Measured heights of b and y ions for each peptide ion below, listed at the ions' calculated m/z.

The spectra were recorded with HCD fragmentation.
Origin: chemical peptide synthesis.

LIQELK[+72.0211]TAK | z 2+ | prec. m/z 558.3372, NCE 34
147.113 12 y(1)
218.150 16 y(2)
227.175 37 b(2)
355.234 27 b(3)
445.253 3 y(7)²⁺
484.277 3 b(4)
761.440 100 y(6)
889.499 79 y(7)
1002.583 16 y(8)

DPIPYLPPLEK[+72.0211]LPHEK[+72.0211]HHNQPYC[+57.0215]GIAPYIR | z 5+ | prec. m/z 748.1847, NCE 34
175.119 14 y(1)
213.087 29 b(2)
274.663 26 y(4)²⁺
288.203 7 y(2)
310.182 8 y(5)²⁺
326.171 25 b(3)
395.235 1 y(7)²⁺
423.224 5 b(4)
451.266 17 y(3)
548.319 100 y(4)
586.287 11 b(5)
619.356 58 y(5)
699.371 27 b(6)
726.359 1 y(12)²⁺
732.440 5 y(6)
789.462 20 y(7)
794.888 1 y(13)²⁺
796.424 4 b(7)
1006.541 1 b(16)²⁺
1013.515 2 y(24)³⁺
1366.174 3 y(21)²⁺

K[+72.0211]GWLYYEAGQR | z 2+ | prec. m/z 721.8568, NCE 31
175.119 31 y(1)
258.145 59 b(2)
303.178 3 y(2)
360.199 15 y(3)
431.236 27 y(4)
442.221 2 b(6)²⁺
444.224 90 b(3)
557.308 18 b(4)
560.279 23 y(5)
570.772 1 b(9)²⁺
621.799 1 y(10)²⁺
634.801 1 b(10)²⁺
720.372 5 b(5)
723.342 76 y(6)
883.435 1 b(6)
886.405 100 y(7)
999.489 62 y(8)
1012.477 1 b(7)
1185.569 20 y(9)
1242.590 26 y(10)

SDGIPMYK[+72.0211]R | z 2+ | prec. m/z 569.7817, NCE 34
175.119 7 y(1)
203.066 12 b(2)
260.088 37 b(3)
373.172 2 b(4)
375.235 1 y(2)
383.699 12 y(5)²⁺
538.298 7 y(3)
669.339 8 y(4)
766.392 100 y(5)
879.476 1 y(6)
936.497 3 y(7)

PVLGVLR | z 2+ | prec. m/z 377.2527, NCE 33
175.119 42 y(1)
197.128 28 b(2)
288.203 3 y(2)
310.213 1 b(3)
387.271 3 y(3)
444.293 36 y(4)
557.377 100 y(5)
656.445 46 y(6)

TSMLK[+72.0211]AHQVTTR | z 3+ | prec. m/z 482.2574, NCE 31
175.119 41 y(1)
189.087 51 b(2)
276.167 6 y(2)
302.674 2 y(5)²⁺
317.167 3 b(5)²⁺
320.127 6 b(3)
371.204 22 y(6)²⁺
377.214 20 y(3)
406.722 18 y(7)²⁺
476.283 27 y(4)
485.245 3 b(8)²⁺
506.780 91 y(8)²⁺
563.322 100 y(9)²⁺
585.303 2 b(10)²⁺
604.341 37 y(5)
628.843 92 y(10)²⁺
633.328 10 b(5)
672.359 43 y(11)²⁺
741.400 49 y(6)
812.437 49 y(7)
1012.553 19 y(8)
1125.637 1 y(9)

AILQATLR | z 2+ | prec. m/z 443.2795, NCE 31
175.119 19 y(1)
185.128 61 b(2)
230.648 1 y(4)²⁺
288.203 4 y(2)
294.677 3 y(5)²⁺
298.213 7 b(3)
351.219 9 y(6)²⁺
389.251 13 y(3)
407.761 1 y(7)²⁺
460.288 68 y(4)
497.308 1 b(5)
588.346 69 y(5)
598.356 1 b(6)
701.430 100 y(6)
814.515 1 y(7)

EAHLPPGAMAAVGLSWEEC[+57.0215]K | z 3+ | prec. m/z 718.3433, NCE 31
147.113 47 y(1)
201.087 2 b(2)
226.119 12 b(4)²⁺
307.143 62 y(2)
323.171 39 b(6)²⁺
338.146 23 b(3)
387.201 58 b(8)²⁺
436.186 23 y(3)
451.230 33 b(4)
452.721 40 b(9)²⁺
488.239 80 b(10)²⁺
523.758 27 b(11)²⁺
548.283 2 b(5)
554.261 17 y(9)²⁺
565.229 22 y(4)
573.292 18 b(12)²⁺
601.803 5 b(13)²⁺
702.357 9 b(7)
751.308 62 y(5)
773.394 79 b(8)
838.340 53 y(6)
904.435 36 b(9)
923.943 8 b(18)²⁺
951.424 47 y(7)
975.472 17 b(10)
1008.445 100 y(8)
1046.509 16 b(11)
1107.514 37 y(9)
1178.551 20 y(10)
1202.599 22 b(13)

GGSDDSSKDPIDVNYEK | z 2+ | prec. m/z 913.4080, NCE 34
147.113 39 y(1)
202.082 8 b(3)
276.155 26 y(2)
317.109 10 b(4)
432.136 12 b(5)
439.219 39 y(3)
519.168 11 b(6)
553.262 44 y(4)
587.747 16 b(12)²⁺
652.330 43 y(5)
694.302 6 b(14)²⁺
734.295 11 b(8)
767.357 30 y(6)
849.322 71 b(9)
880.441 6 y(7)
977.494 100 y(8)
1059.459 17 b(11)
1092.521 48 y(9)
1174.486 31 b(12)
1220.616 17 y(10)
1273.554 20 b(13)
1307.648 11 y(11)
1387.597 17 b(14)
1394.680 10 y(12)